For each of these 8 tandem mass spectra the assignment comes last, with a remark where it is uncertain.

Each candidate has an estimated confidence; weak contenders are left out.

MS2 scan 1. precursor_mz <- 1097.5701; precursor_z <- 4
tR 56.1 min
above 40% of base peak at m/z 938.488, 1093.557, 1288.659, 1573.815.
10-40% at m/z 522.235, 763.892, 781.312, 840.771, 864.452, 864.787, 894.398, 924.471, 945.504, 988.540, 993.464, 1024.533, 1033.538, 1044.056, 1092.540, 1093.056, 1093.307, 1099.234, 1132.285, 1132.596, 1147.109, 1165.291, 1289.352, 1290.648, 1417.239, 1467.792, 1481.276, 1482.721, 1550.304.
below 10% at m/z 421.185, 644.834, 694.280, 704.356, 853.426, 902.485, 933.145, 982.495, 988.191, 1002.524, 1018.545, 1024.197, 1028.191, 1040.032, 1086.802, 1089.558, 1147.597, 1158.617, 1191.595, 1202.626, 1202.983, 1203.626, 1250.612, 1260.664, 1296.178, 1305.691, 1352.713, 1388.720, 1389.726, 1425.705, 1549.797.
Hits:
1. RGPVWQEAPQLPVDPHRDTILNAIEQHPVVVISGDTGC(+57.02)GK as its M+1 isotope (firm)
Fragment matches:
421.185	y4
522.235	y5
694.280	y7
781.312	y8
894.398	y9
993.464	y10
1092.540	y11
1191.595	y12
1288.659	y13
644.834	y13++
1425.705	y14
938.488	y26+++
853.426	b7
924.471	b8
1573.815	b14
1040.032	b18++
1147.109	b20++
1203.626	b21++
1260.664	b22++
840.771	b22+++
1296.178	b23++
864.452	b23+++
1352.713	b24++
1417.239	b25++
1481.276	b26++
1549.797	b27++
1033.538	b27+++
1202.626	b32+++
704.356	y14-H2O++
982.495	y19-NH3++
1093.056	precursor-NH3++++
864.787	b23+++ 13C
1093.307	precursor-NH3++++ 13C
1093.557	precursor-NH3++++ 13C2
1550.304	b27++ 13C

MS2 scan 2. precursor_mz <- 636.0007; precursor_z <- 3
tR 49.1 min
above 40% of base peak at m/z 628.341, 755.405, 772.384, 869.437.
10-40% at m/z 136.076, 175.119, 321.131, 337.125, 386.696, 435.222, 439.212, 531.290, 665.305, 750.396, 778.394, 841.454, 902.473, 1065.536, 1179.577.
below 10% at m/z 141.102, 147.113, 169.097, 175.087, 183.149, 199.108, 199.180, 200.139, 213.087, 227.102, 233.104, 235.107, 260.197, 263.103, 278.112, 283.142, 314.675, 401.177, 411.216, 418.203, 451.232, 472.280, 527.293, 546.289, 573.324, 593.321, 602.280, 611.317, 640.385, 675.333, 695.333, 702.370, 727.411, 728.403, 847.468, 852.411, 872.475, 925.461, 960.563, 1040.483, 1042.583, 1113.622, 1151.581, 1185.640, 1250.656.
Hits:
1. VRD(+57.02)VLDFYNVPIQDR (speculative)
2. (+57.02)-VRDVLDFYNVPIQDR (speculative)
Same sequence; the site is what is uncertain.
Fragment matches (best match):
175.119	y1
418.203	y3
531.290	y4
628.341	y5
314.675	y5++
727.411	y6
841.454	y7
1151.581	y9
527.293	b4
640.385	b5
755.405	b6
902.473	b7
1065.536	b8
1179.577	b9
401.177	y3-NH3
611.317	y5-NH3
235.107	int(DF-CO)
263.103	int(DF)
278.112	int(YN)
136.076	Imm-Y

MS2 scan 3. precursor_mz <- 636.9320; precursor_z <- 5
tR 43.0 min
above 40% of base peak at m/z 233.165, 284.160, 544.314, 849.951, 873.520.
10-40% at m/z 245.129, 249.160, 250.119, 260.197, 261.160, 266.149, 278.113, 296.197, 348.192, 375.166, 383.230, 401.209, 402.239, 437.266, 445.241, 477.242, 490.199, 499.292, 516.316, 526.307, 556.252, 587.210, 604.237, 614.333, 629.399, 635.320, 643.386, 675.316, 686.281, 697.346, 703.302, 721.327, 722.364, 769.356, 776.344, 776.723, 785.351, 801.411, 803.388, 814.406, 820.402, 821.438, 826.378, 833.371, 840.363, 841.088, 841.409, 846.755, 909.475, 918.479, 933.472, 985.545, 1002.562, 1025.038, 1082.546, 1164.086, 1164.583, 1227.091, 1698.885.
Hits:
1. FLSPVVPNYDNVHPNYH(+57.02)KEPFLQQLK (tentative)
2. FLSPVVPNYDNVHPNYHK(+57.02)EPFLQQLK (speculative)
Same sequence; the site is what is uncertain.
Fragment matches (best match):
260.197	y2
516.316	y4
629.399	y5
873.520	y7
437.266	y7++
1002.562	y8
1698.885	y13
849.951	y13++
918.479	y14++
1025.038	y16++
1082.546	y17++
1164.086	y18++
814.406	y19+++
846.755	y20+++
261.160	b2
348.192	b3
445.241	b4
544.314	b5
643.386	b6
499.292	y4-NH3
985.545	y8-NH3
909.475	y14-H2O++
526.307	b5-H2O
233.165	a2
245.129	int(PF)
250.119	int(NY-CO)
266.149	int(SPV-H2O)
278.113	int(NY)
284.160	int(SPV)
296.197	int(PVV)
375.166	int(PNY)
383.230	int(SPVV)
604.237	int(PNYDN)
614.333	int(PFLQQ)
697.346	int(PNYH(+57.02)K)
703.302	int(PNYDNV)
1164.583	y18++ 13C

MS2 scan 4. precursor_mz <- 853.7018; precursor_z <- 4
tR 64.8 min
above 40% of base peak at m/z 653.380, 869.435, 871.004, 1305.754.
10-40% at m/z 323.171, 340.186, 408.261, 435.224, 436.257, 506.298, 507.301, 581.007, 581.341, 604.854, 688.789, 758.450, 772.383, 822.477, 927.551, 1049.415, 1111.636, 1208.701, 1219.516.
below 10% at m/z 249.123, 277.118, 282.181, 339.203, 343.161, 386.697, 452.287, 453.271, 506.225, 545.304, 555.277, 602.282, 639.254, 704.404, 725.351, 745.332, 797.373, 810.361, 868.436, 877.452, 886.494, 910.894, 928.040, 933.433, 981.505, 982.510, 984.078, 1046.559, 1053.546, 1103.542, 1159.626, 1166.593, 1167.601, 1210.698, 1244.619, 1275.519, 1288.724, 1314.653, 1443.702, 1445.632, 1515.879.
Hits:
1. GIPLATGDTS(+79.97)PEPELLPGAPLPPPKEVINGNIK (fair)
2. GIPLATGDT(+79.97)SPEPELLPGAPLPPPKEVINGNIK (speculative)
3. GIPLAT(+79.97)GDTSPEPELLPGAPLPPPKEVINGNIK (speculative)
Same sequence; the site is what is uncertain.
Fragment matches (best match):
545.304	y5
886.494	y8
1111.636	y10
1208.701	y11
604.854	y11++
1305.754	y12
653.380	y12++
1515.879	y14
758.450	y14++
822.477	y16++
871.004	y17++
581.007	y17+++
927.551	y18++
984.078	y19++
452.287	b5
1219.516	b12
1445.632	b14
1288.724	y12-NH3
282.181	int(PLA)
323.171	int(PGAP)
339.203	int(LPGA)
340.186	int(PEL)
436.257	int(PGAPL)
453.271	int(PELL)
555.277	int(PLATGD)
581.341	y17+++ 13C

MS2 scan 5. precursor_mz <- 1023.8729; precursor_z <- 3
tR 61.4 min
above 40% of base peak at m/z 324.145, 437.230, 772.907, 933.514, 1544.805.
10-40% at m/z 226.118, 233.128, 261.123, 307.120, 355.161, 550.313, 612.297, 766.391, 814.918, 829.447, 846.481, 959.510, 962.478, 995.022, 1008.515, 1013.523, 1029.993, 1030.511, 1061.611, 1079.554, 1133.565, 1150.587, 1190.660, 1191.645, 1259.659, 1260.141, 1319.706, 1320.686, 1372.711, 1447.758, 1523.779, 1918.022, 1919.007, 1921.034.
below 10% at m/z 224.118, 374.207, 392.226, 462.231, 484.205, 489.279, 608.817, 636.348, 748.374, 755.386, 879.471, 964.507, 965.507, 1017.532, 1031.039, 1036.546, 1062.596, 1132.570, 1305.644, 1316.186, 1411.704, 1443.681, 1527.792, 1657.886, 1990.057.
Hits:
1. WHLLSELEAAPYLPQEEKSPLFSVQR as its M+2 isotope (firm)
Fragment matches:
489.279	y4
636.348	y5
846.481	y7
933.514	y8
1061.611	y9
1190.660	y10
1319.706	y11
1447.758	y12
1544.805	y13
772.907	y13++
1657.886	y14
829.447	y14++
1918.022	y16
959.510	y16++
995.022	y17++
1259.659	y22++
1316.186	y23++
1372.711	y24++
324.145	b2
437.230	b3
550.313	b4
766.391	b6
879.471	b7
1008.515	b8
1079.554	b9
1150.587	b10
1523.779	b13
1527.792	y13-NH3
748.374	b6-H2O
1132.570	b10-H2O
1017.532	precursor-NH3+++
226.118	int(PQ)
233.128	int(PY-CO)
261.123	int(PY)
355.161	int(PQE)
374.207	int(PYL)
484.205	int(PQEE)
612.297	int(PQEEK)
1133.565	b10-H2O 13C

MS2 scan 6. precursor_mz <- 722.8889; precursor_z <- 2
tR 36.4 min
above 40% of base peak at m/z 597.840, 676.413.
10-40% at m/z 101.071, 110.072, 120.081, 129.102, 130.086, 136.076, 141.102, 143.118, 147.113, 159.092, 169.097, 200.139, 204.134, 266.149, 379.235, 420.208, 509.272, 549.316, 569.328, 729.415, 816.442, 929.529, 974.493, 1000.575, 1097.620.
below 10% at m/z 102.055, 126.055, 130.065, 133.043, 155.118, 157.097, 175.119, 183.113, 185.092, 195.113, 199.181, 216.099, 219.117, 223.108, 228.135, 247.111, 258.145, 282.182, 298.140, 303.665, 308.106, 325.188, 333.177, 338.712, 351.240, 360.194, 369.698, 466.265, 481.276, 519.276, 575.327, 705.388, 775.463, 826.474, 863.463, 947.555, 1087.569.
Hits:
1. YSPPAISPLVSE(+57.02)K (fair)
Fragment matches:
147.113	y1
333.177	y2
420.208	y3
519.276	y4
729.415	y6
816.442	y7
929.529	y8
1000.575	y9
1097.620	y10
549.316	y10++
597.840	y11++
129.102	y1-H2O
130.086	y1-NH3
223.108	a2
266.149	int(PPA)
282.182	int(PAI)
379.235	int(PPAI)
466.265	int(PPAIS)
136.076	Imm-Y

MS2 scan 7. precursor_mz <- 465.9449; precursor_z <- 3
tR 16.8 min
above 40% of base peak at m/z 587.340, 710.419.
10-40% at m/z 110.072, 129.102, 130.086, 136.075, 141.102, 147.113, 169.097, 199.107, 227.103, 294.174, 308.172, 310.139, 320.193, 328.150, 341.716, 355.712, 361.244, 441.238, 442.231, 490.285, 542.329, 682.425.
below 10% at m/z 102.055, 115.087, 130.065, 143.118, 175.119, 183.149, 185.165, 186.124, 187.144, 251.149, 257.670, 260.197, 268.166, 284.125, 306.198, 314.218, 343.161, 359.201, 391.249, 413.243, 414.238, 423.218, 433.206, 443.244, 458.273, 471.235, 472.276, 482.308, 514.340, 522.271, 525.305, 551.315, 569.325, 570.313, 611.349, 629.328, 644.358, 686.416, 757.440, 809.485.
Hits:
1. (+57.02)-KKEVPAVPETLK (fair)
2. K(+57.02)KEVPAVPETLK (speculative)
Same sequence; the site is what is uncertain.
Fragment matches (best match):
147.113	y1
260.197	y2
361.244	y3
490.285	y4
587.340	y5
294.174	y5++
757.440	y7
186.124	b1
314.218	b2
542.329	b4
320.193	b5++
710.419	b6
355.712	b6++
809.485	b7
129.102	y1-H2O
130.086	y1-NH3
472.276	y4-H2O
569.325	y5-H2O
570.313	y5-NH3
525.305	b4-NH3
682.425	a6
141.102	int(PA-CO)
169.097	int(PA)
199.107	int(PE-CO)
227.103	int(PE)
268.166	int(VPA)
310.139	int(PET-H2O)
328.150	int(PET)
102.055	Imm-E

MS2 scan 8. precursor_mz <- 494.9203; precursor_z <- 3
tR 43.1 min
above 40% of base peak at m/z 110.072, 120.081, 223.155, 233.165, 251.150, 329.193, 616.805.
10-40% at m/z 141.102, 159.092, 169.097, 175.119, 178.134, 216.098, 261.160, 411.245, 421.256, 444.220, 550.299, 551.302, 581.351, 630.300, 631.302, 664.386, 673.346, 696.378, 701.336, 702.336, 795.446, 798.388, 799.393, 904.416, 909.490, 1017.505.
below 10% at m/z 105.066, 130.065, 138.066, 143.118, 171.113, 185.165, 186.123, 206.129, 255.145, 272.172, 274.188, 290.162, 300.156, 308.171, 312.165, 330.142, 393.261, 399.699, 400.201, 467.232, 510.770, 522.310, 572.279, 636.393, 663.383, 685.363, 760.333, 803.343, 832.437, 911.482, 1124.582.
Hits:
1. HLGLEIPAWDGPR with a sodium ion in place of a proton (+21.982 Da); the site is not settled (good)
Fragment matches:
175.119	y1
272.172	y2
329.193	y3
444.220	y4
630.300	y5
701.336	y6
798.388	y7
399.699	y7++
616.805	y11++
673.346	y12++
251.150	b2
308.171	b3
421.256	b4
572.279	b5
685.363	b6
255.145	y2-NH3
312.165	y3-NH3
290.162	b3-H2O
223.155	a2
393.261	a4
141.102	int(PA-CO)
143.118	int(LG-CO)
169.097	int(PA)
171.113	int(LG)
110.072	Imm-H
159.092	Imm-W

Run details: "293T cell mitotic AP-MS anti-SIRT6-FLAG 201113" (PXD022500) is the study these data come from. The sample under study is from Homo sapiens. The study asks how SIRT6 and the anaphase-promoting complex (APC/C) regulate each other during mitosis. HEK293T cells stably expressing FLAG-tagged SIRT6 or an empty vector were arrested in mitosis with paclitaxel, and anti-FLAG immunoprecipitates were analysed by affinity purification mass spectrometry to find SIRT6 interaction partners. The sample: strain: HEK293T; material: cells; treatment: paclitaxel (mitotic arrest); time: mitosis; medium: DMEM with 10% fetal bovine serum; extract: anti-FLAG immunoprecipitation, in-gel digest. Protease for the digest: trypsin. Run on Q Exactive HF, fragmented with HCD.